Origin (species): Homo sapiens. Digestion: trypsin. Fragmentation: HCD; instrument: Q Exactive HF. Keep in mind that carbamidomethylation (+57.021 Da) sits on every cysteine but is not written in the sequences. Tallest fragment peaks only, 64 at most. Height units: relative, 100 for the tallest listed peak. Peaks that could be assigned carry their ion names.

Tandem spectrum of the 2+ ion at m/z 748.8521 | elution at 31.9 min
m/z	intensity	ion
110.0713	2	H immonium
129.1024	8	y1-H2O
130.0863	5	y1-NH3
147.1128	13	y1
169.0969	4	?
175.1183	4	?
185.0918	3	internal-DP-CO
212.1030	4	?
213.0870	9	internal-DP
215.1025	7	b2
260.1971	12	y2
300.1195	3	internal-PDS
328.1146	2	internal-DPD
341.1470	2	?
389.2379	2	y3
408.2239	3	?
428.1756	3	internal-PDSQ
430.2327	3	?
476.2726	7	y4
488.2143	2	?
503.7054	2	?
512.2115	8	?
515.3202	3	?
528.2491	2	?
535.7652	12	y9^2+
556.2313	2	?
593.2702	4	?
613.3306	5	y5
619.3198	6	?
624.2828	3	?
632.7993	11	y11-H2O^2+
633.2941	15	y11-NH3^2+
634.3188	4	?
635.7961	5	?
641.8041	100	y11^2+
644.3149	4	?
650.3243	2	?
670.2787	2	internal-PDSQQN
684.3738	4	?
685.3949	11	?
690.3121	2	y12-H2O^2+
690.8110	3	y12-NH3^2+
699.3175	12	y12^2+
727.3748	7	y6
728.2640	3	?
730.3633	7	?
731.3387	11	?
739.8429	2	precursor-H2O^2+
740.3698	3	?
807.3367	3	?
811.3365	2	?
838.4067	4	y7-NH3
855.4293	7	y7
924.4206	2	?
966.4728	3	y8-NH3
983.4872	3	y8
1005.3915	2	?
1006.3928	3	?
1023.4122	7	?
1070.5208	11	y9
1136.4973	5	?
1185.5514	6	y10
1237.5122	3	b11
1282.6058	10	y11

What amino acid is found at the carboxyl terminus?
The residue is lysine (K).

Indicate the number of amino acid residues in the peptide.
Residues: 13.

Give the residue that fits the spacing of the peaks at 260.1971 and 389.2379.
A difference of 129.0408 is observed; it matches glutamate (E), residue mass 129.0426.

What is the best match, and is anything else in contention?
{"VDPDSQQNHSEIK": "99%"}

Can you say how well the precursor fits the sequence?
Theoretical m/z = 748.8524, thus error = -0.4 ppm.

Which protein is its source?
Nucleolar and spindle-associated protein 1 (NUSAP1, Q9BXS6), residues 97 to 109.

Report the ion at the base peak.
m/z 641.8041 corresponds to y11^2+, i.e. the last 11 residues (PDSQQNHSEIK), charge 2+.